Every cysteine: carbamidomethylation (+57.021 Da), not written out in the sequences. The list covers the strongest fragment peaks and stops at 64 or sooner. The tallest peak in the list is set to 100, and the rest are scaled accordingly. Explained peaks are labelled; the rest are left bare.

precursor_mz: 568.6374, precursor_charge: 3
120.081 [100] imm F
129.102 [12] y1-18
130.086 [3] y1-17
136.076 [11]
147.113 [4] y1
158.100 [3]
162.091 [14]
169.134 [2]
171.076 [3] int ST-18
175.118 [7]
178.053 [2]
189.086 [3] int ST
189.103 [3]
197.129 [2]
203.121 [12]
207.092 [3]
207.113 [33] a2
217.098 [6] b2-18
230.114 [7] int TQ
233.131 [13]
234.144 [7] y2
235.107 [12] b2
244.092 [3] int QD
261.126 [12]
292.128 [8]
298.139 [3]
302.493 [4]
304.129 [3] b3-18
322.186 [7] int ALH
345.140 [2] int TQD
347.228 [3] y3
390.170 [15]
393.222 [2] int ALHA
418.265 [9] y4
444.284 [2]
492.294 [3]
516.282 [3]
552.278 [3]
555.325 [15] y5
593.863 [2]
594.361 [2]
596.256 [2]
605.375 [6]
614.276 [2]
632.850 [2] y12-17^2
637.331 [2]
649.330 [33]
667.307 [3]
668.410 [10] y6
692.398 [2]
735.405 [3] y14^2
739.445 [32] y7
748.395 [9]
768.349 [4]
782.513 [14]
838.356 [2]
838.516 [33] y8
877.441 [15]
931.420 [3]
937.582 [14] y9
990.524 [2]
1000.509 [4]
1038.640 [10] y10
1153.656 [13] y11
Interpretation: FSSTQDTVVALHALSK [99%]
Modifications: none
Calculated mass: 1702.8890 Da
Precursor mass error: +0.8 ppm
Explained intensity: 60%
Taxon: Homo sapiens
Cleavage: one end was not made by the enzyme

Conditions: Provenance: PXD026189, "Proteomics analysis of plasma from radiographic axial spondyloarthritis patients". Biological source: Homo sapiens. Plasma depleted of six abundant proteins (Hu6 affinity cartridge), short SDS-PAGE migration, single band excised, trypsin digestion, label-free LC-MS/MS on Q Exactive HF. The proteins were cleaved with trypsin. The data come from Q Exactive HF.